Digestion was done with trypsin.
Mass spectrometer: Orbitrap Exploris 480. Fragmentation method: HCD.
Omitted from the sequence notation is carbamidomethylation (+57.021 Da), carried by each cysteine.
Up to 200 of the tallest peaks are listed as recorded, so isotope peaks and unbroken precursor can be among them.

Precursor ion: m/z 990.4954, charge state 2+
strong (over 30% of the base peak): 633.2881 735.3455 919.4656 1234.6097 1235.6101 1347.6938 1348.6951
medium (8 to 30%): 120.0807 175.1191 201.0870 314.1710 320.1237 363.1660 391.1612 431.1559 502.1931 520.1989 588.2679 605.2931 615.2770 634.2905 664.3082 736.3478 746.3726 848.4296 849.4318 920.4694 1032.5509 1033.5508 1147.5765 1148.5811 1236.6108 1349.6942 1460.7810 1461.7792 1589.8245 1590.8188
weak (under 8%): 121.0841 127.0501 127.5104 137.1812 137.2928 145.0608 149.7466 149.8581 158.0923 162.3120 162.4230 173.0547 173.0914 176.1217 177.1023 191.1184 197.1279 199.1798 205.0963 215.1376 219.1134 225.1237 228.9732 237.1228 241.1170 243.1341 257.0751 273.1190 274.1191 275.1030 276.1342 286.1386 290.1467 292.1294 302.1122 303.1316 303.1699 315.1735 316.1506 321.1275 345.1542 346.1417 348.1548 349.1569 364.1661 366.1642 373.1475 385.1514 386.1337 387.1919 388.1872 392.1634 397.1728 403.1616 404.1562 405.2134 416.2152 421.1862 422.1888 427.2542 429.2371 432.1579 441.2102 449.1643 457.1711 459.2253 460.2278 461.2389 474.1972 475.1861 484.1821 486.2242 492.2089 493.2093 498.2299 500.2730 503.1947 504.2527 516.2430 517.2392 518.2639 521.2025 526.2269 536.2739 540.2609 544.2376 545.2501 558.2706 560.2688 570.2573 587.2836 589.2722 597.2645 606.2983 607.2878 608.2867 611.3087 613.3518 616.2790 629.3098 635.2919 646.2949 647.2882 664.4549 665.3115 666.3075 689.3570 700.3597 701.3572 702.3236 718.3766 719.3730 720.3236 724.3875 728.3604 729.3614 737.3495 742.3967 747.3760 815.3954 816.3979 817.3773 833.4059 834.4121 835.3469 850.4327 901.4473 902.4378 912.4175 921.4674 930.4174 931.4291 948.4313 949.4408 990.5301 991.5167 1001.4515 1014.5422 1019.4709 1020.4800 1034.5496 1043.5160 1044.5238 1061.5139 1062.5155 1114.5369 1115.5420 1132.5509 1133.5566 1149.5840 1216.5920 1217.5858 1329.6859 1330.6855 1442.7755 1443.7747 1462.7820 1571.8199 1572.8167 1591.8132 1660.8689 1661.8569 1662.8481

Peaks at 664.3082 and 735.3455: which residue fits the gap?
The gap is 71.0373, which matches alanine (A), residue mass 71.0371.

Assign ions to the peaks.
175.1191: y(1) | 290.1467: y(2) | 421.1862: y(3) | 607.2878: y(5) | 664.3082: y(6) | 735.3455: y(7) | 848.4296: y(8) | 919.4656: y(9) | 1032.5509: y(10) | 1147.5765: y(11) | 1234.6097: y(12) | 1347.6938: y(13) | 1460.7810: y(14) | 1589.8245: y(15) | 1660.8689: y(16) | 173.0547: b(2) | 320.1237: b(3) | 391.1612: b(4) | 520.1989: b(5) | 633.2881: b(6) | 746.3726: b(7) | 833.4059: b(8) | 948.4313: b(9) | 1061.5139: b(10) | 1132.5509: b(11) | 158.0923: y(1)-NH3 | 273.1190: y(2)-NH3 | 404.1562: y(3)-NH3 | 646.2949: y(6)-H2O | 647.2882: y(6)-NH3 | 902.4378: y(9)-NH3 | 1014.5422: y(10)-H2O | 1216.5920: y(12)-H2O | 1329.6859: y(13)-H2O | 1442.7755: y(14)-H2O | 1571.8199: y(15)-H2O | 302.1122: b(3)-H2O | 373.1475: b(4)-H2O | 502.1931: b(5)-H2O | 615.2770: b(6)-H2O | 728.3604: b(7)-H2O | 815.3954: b(8)-H2O | 930.4174: b(9)-H2O | 1114.5369: b(11)-H2O | 145.0608: a(2) | 292.1294: a(3) | 363.1660: a(4) | 492.2089: a(5) | 605.2931: a(6) | 718.3766: a(7) | 173.0914: internal AE-CO | 177.1023: internal GF-CO | 191.1184: internal FA-CO | 201.0870: internal AE | 205.0963: internal GF | 215.1376: internal EL-CO | 219.1134: internal FA | 225.1237: internal EL-H2O | 243.1341: internal EL | 276.1342: internal GFA | 314.1710: internal AEL | 316.1506: internal ISD | 346.1417: internal VMD | 348.1548: internal FAE | 427.2542: internal AELI | 429.2371: internal LISD | 461.2389: internal FAEL | 120.0807: F immonium | 121.0841: F immonium iso1 | 176.1217: y(1) iso1 | 315.1735: internal AEL iso1 | 321.1275: b(3) iso1 | 349.1569: internal FAE iso1 | 364.1661: a(4) iso1 | 392.1634: b(4) iso1 | 422.1888: y(3) iso1 | 493.2093: a(5) iso1 | 503.1947: b(5)-H2O iso1 | 521.2025: b(5) iso1 | 606.2983: a(6) iso1 | 608.2867: y(5) iso1 | 616.2790: b(6)-H2O iso1 | 634.2905: b(6) iso1 | 635.2919: b(6) iso2 | 665.3115: y(6) iso1 | 729.3614: b(7)-H2O iso1 | 736.3478: y(7) iso1 | 737.3495: y(7) iso2 | 747.3760: b(7) iso1 | 816.3979: b(8)-H2O iso1 | 834.4121: b(8) iso1 | 849.4318: y(8) iso1 | 850.4327: y(8) iso2 | 920.4694: y(9) iso1 | 921.4674: y(9) iso2 | 931.4291: b(9)-H2O iso1 | 949.4408: b(9) iso1 | 1033.5508: y(10) iso1 | 1034.5496: y(10) iso2 | 1062.5155: b(10) iso1 | 1115.5420: b(11)-H2O iso1 | 1133.5566: b(11) iso1 | 1148.5811: y(11) iso1 | 1149.5840: y(11) iso2 | 1217.5858: y(12)-H2O iso1 | 1235.6101: y(12) iso1 | 1236.6108: y(12) iso2 | 1330.6855: y(13)-H2O iso1 | 1348.6951: y(13) iso1 | 1349.6942: y(13) iso2 | 1443.7747: y(14)-H2O iso1 | 1461.7792: y(14) iso1 | 1462.7820: y(14) iso2 | 1572.8167: y(15)-H2O iso1 | 1590.8188: y(15) iso1 | 1591.8132: y(15) iso2

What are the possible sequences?
DGFAELISDLAIAGSVMDR
ID confidence: 99%
Other possibilities: nothing close

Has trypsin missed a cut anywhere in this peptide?
Missed sites: 0.

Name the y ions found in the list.
y1, y2, y3, y5, y6, y7, y8, y9, y10, y11, y12, y13, y14, y15 and y16.